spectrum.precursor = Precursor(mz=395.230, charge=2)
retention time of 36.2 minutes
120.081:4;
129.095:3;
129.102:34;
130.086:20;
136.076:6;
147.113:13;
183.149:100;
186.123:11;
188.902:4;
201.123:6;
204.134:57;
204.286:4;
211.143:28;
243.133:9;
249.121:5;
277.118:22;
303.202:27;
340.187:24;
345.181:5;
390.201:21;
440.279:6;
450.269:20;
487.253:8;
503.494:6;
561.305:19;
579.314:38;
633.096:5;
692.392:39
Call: PLEFVGK
Estimated confidence: very likely, 90%
Modifications: none
Elemental formula: C38H60N8O10
Calculated monoisotopic mass: 788.4432 Da
Intensity explained: 92%
Bond coverage: 6 of 6
From protein: DNA-directed RNA polymerase III subunit RPC3 (POLR3C, Q9BUI4)
Protein positions: 319-325
Order taken from the database: none
Peak labels: 147.113: y_1 | 204.134: y_2 | 303.202: y_3 | 450.269: y_4 | 579.314: y_5 | 692.392: y_6 | 211.143: b_2 | 340.187: b_3 | 487.253: b_4 | 129.102: y_1-H2O | 130.086: y_1-NH3 | 186.123: y_2-H2O | 561.305: y_5-H2O | 183.149: a_2 | 243.133: internal-LE | 249.121: internal-EF-CO | 277.118: internal-EF | 390.201: internal-LEF | 120.081: imm. F

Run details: The sample analysed here came from Homo sapiens. Fragmentation | HCD.